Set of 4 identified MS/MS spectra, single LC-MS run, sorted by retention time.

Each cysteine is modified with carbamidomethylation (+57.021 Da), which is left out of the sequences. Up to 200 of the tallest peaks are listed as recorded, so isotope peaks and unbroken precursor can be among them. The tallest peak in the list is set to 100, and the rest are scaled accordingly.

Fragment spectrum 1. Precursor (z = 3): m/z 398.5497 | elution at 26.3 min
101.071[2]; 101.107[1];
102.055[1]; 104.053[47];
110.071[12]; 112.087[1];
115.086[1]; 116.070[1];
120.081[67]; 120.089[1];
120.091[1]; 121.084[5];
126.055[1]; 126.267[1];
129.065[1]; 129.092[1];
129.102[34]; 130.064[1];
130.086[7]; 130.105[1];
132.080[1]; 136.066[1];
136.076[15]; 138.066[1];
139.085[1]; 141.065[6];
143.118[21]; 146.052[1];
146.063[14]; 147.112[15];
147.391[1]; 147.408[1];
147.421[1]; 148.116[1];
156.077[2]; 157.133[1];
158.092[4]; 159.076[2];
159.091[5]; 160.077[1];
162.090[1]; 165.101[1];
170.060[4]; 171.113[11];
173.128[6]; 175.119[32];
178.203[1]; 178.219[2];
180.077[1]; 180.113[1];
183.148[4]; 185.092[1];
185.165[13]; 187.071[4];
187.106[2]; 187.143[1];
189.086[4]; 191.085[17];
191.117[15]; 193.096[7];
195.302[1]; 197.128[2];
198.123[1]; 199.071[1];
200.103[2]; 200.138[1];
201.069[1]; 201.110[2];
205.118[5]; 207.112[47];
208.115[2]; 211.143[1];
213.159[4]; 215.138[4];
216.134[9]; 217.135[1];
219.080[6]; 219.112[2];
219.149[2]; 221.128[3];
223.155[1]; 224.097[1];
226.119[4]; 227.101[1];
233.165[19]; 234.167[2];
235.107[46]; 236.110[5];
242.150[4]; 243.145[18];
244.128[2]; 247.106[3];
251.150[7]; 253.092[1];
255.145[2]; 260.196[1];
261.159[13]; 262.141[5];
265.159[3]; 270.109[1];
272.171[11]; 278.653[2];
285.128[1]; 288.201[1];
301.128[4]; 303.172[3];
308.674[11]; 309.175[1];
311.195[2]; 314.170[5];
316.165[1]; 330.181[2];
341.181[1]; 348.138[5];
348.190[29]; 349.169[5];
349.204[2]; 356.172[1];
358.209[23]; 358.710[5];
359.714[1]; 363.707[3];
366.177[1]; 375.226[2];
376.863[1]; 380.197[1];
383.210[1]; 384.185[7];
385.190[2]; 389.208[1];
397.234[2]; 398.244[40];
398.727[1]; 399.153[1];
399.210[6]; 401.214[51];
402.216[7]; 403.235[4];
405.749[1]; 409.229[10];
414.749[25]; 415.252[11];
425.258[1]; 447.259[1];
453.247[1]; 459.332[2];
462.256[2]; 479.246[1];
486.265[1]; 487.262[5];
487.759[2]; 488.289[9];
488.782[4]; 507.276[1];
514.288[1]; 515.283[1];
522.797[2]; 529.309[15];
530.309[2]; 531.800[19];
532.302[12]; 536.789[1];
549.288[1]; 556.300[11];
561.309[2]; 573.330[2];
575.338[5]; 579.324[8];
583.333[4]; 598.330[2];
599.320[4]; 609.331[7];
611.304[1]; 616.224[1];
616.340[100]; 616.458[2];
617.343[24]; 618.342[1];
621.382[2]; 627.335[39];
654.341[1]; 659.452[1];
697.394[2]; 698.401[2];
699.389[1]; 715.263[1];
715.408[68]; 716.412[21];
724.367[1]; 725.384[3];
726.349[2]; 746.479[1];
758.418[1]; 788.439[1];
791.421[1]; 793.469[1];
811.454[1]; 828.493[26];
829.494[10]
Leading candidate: MSFLVSKPER
Estimated confidence: high
Close rivals: -
Theoretical neutral mass: 1192.6274 Da; Precursor mass error: -0.1 ppm; Bonds covered: 8 of 9; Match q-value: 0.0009; Precursor neutral mass: 1192.627 Da
Labelled peaks:
616.340,y5+
715.408,y6+
120.081,imm(F)
401.214,y3+
104.053,imm(M)
207.112,int(SF-CO)
235.107,int(SF)
175.119,y1+
348.190,int(SFL)
828.493,y7+
414.749,y7++
617.343,y5+ isotope
358.209,y6++
716.412,y6+ isotope
233.165,int(FL-CO)
531.800,y9++
191.085,a2+
529.309,y4+
185.165,int(LV-CO)
261.159,int(FL)
532.302,y9++ isotope
308.674,y5++
415.252,y7++ isotope
829.494,y7+ isotope
488.289,y8++
216.134,int(SK)
384.185,y3-NH3+
402.216,y3+ isotope
219.080,b2+
348.138,b3-H2O+
121.084,imm(F) isotope
358.710,y6++ isotope
236.110,int(SF) isotope
599.320,y5-NH3+
213.159,int(LV)
158.092,y1-NH3+
265.159,y4++
530.309,y4+ isotope
208.115,int(SF-CO) isotope
330.181,int(SFL-H2O)
187.106,int(VS)
385.190,y3-NH3+ isotope
349.204,y6-H2O++
234.167,int(FL-CO) isotope
598.330,y5-H2O+
201.110,y3++
697.394,y6-H2O+
522.797,y9-H2O++
405.749,y7-H2O++
227.101,int(PE)
383.210,y3-H2O+
198.123,int(SK-H2O)
447.259,int(SFLV)
112.087,imm(R-NH3)
102.055,imm(E)
309.175,y5++ isotope
217.135,int(SK) isotope
618.342,y5+ 2nd isotope
201.069,b2-H2O+
101.107,imm(K)

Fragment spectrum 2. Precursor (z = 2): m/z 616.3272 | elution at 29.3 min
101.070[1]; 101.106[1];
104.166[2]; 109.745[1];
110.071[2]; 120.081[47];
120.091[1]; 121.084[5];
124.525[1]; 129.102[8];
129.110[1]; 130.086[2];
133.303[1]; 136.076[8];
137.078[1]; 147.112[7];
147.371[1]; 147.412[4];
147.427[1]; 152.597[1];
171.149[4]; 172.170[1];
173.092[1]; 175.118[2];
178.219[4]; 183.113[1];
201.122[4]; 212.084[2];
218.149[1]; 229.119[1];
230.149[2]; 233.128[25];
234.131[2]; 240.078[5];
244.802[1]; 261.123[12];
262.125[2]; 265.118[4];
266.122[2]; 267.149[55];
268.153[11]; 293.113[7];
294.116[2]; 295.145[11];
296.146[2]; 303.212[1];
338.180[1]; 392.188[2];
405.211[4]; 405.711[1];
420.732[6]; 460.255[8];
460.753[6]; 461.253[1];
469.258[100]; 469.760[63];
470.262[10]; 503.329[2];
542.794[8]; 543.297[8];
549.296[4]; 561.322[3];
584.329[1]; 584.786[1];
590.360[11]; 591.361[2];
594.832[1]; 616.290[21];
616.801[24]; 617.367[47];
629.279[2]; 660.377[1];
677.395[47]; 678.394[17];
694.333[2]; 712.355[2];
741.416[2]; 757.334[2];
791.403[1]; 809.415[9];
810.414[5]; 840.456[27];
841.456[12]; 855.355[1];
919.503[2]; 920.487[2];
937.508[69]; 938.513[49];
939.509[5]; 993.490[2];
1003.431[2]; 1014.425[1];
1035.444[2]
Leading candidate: FFPYSSSLRK
Estimated confidence: high
Close rivals: -
Theoretical neutral mass: 1230.6397 Da; Precursor mass error: +0.1 ppm; Bonds covered: 8 of 9; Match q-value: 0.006; Precursor neutral mass: 1230.640 Da
Labelled peaks:
469.258,y8++
937.508,y8+
469.760,y8++ isotope
267.149,a2+
938.513,y8+ isotope
120.081,imm(F)
677.395,y6+
840.456,y7+
233.128,int(PY-CO)
678.394,y6+ isotope
841.456,y7+ isotope
261.123,int(PY)
295.145,b2+
268.153,a2+ isotope
590.360,y5+
470.262,y8++ 2nd isotope
460.255,y8-H2O++
129.102,y1-H2O+
136.076,imm(Y)
543.297,y9++ isotope
542.794,y9++
147.112,y1+
460.753,y8-H2O++ isotope
420.732,y7++
121.084,imm(F) isotope
939.509,y8+ 2nd isotope
201.122,int(SL)
130.086,y1-NH3+
503.329,y4+
920.487,y8-NH3+
234.131,int(PY-CO) isotope
919.503,y8-H2O+
296.146,b2+ isotope
591.361,y5+ isotope
262.125,int(PY) isotope
461.253,y8-H2O++ 2nd isotope
303.212,y2+
183.113,int(SL-H2O)
137.078,imm(Y) isotope
129.110,imm(R)
101.106,imm(K)

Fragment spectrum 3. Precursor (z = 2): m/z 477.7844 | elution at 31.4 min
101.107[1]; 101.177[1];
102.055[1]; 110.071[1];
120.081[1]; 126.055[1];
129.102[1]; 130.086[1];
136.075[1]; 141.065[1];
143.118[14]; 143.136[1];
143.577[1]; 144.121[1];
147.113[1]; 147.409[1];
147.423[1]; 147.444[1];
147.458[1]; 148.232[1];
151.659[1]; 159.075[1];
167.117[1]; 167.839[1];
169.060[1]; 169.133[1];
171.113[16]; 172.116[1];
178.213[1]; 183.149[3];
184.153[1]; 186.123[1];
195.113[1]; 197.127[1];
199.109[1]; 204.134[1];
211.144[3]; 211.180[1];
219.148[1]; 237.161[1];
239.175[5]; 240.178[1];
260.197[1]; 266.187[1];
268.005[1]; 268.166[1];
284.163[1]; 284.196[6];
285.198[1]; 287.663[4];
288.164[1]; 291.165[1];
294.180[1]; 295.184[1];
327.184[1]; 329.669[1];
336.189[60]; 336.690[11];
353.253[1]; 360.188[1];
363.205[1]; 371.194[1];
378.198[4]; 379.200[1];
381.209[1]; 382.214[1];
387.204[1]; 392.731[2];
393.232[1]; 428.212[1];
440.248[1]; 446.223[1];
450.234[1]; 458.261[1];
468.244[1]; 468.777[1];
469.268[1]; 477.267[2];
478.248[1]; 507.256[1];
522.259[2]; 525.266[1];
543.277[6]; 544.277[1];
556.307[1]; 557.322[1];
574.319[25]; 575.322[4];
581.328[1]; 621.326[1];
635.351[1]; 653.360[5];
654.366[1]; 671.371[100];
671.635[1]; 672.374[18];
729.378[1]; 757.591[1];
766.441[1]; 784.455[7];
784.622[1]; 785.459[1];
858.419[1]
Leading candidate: GLLPPVSSGK
Estimated confidence: fairly high
Close rivals: -
Theoretical neutral mass: 953.5546 Da; Precursor mass error: -0.3 ppm; Bonds covered: 7 of 9; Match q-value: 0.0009; Precursor neutral mass: 953.554 Da
Labelled peaks:
671.371,y7+
336.189,y7++
574.319,y6+
672.374,y7+ isotope
171.113,b2+
143.118,a2+
336.690,y7++ isotope
784.455,y8+
284.196,b3+
653.360,y7-H2O+
287.663,y6++
378.198,y4+
575.322,y6+ isotope
183.149,int(LP-CO)
211.144,int(LP)
392.731,y8++
785.459,y8+ isotope
468.244,int(PPVSS)
294.180,int(PPV)
381.209,int(PPVS)
525.266,int(PPVSSG)
556.307,y6-H2O+
129.102,y1-H2O+
291.165,y3+
147.113,y1+
654.366,y7-H2O+ isotope
266.187,b3-H2O+
393.232,y8++ isotope
172.116,b2+ isotope
327.184,y7-H2O++
468.777,p-H2O++
288.164,y6++ isotope
285.198,b3+ isotope
197.127,int(PV)
195.113,int(PP)
144.121,a2+ isotope
284.163,int(PVS)
204.134,y2+
130.086,y1-NH3+
379.200,y4+ isotope
360.188,y4-H2O+
169.133,int(PV-CO)
469.268,p-NH3++
766.441,y8-H2O+
371.194,int(PVSS)
167.117,int(PP-CO)
382.214,int(PPVS) isotope
295.184,int(PPV) isotope
428.212,int(PVSSG)
186.123,y2-H2O+
184.153,int(LP-CO) isotope
101.107,imm(K)

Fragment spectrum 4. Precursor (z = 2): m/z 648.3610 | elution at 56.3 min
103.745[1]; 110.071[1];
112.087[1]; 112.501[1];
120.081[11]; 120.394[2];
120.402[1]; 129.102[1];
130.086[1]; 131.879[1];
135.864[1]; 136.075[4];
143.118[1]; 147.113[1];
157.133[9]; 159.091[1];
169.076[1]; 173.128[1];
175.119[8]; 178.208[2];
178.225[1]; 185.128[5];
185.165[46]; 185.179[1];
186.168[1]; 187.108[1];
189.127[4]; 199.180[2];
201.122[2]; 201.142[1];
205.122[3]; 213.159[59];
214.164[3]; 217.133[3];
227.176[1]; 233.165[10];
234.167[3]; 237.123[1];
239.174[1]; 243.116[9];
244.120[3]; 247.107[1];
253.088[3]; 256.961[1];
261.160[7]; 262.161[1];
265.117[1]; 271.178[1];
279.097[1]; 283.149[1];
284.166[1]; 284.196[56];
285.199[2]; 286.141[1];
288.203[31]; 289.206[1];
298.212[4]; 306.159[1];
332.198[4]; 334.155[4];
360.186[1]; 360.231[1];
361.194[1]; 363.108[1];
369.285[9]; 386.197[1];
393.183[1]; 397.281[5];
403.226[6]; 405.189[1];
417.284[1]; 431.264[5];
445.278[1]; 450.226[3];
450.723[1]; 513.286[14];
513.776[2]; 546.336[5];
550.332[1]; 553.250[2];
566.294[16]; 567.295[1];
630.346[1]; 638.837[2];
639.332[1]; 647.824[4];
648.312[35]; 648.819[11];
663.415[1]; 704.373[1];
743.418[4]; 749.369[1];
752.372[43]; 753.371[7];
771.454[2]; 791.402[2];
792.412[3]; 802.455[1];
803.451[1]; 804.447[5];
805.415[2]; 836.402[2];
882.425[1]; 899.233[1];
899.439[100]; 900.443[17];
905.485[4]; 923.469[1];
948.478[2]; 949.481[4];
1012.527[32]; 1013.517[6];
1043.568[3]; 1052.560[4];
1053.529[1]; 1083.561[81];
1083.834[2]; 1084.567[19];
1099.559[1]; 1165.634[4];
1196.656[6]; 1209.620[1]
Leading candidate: VLAIFWYDLR
Estimated confidence: high
Close rivals: -
Theoretical neutral mass: 1294.7074 Da; Precursor mass error: +0.0 ppm; Bonds covered: 9 of 9; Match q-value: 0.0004; Precursor neutral mass: 1294.707 Da
Labelled peaks:
899.439,y6+
1083.561,y8+
213.159,b2+
284.196,b3+
185.165,a2+
752.372,y5+
1012.527,y7+
288.203,y2+
1084.567,y8+ isotope
900.443,y6+ isotope
566.294,y4+
120.081,imm(F)
233.165,int(IF-CO)
369.285,a4+
157.133,int(LA-CO)
175.119,y1+
261.160,int(IF)
753.371,y5+ isotope
1013.517,y7+ isotope
1196.656,y9+
403.226,y3+
185.128,int(LA)
397.281,b4+
298.212,int(LAI)
136.075,imm(Y)
334.155,int(FW)
332.198,int(AIF)
450.226,y6++
234.167,int(IF-CO) isotope
214.164,b2+ isotope
285.199,b3+ isotope
159.091,imm(W)
567.295,y4+ isotope
445.278,int(LAIF)
271.178,y2-NH3+
306.159,int(FW-CO)
450.723,y6++ isotope
186.168,a2+ isotope
262.161,int(IF) isotope
279.097,int(YD)
112.087,imm(R-NH3)
289.206,y2+ isotope

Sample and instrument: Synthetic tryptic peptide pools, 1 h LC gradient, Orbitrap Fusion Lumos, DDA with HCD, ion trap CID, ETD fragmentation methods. The sample: run type: standard; material: synthetic tryptic peptide pool. Spectra were acquired by HCD fragmentation. Origin: chemical peptide synthesis.